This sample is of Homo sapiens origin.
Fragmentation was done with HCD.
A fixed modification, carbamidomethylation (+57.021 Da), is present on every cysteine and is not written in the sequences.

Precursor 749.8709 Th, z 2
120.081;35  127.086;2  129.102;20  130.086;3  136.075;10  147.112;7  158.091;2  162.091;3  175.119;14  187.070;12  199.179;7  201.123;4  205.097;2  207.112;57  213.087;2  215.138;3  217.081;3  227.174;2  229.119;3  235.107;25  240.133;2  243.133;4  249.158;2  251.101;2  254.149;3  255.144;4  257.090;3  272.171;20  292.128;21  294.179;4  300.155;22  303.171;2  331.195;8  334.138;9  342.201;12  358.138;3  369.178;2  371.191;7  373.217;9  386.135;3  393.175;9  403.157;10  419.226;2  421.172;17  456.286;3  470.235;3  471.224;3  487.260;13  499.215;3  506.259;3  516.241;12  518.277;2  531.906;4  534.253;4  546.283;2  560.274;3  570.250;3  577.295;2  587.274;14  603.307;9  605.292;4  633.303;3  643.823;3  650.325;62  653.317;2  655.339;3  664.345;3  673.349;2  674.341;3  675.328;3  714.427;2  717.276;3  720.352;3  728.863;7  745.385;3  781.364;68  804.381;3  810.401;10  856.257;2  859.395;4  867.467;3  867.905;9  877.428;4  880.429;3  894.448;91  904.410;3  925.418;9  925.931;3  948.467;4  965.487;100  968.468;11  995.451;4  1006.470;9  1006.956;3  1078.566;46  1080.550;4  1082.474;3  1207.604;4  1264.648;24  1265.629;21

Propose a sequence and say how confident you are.
SFGELALMYNTPR
Confidence in the match: 0.99

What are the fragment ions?
imm F at 120.081, imm Y at 136.075, y1-17 at 158.091, y1 at 175.119, internal GE at 187.070, internal FG at 205.097, a2 at 207.112, internal EL-28 at 215.138, b2 at 235.107, internal EL at 243.133, y2-17 at 255.144, y2 at 272.171, b3 at 292.128, internal GEL at 300.155, internal FGE at 334.138, internal GELA at 371.191, y3 at 373.217, a4 at 393.175, b4-18 at 403.157, b4 at 421.172, y4-17 at 470.235, y4 at 487.260, a5 at 506.259, b5-18 at 516.241, b5 at 534.253, a6 at 577.295, b6-18 at 587.274, b6 at 605.292, y5-17 at 633.303, y5 at 650.325, y6 at 781.364, y7-17 at 877.428, y7 at 894.448, y8-17 at 948.467, y8 at 965.487, y9 at 1078.566, y10 at 1207.604

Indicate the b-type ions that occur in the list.
b2, b3, b4, b5 and b6.